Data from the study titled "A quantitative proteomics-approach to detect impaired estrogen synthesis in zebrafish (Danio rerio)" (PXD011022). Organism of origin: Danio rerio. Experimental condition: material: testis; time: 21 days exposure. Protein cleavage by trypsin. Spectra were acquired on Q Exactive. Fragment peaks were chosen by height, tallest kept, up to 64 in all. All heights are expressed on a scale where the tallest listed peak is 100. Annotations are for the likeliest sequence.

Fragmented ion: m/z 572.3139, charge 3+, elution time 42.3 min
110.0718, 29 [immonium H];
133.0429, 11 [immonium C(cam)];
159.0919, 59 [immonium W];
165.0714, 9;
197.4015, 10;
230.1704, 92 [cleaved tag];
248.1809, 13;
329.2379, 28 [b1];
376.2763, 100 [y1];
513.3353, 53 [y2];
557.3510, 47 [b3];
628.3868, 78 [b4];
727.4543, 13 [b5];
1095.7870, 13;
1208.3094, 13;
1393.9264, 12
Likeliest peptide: (tmt)-VVEAVEC(cam)WHK(tmt)
How sure: near certain
Monoisotopic mass: 1713.9278 Da | Precursor error: -4.6 ppm | Matched intensity: 88% | Backbone bonds with an ion: 6 of 9 | Species: Danio rerio | Observed mass: 1713.920 Da | Order not shown by the fragments: V2-E3, E6-W8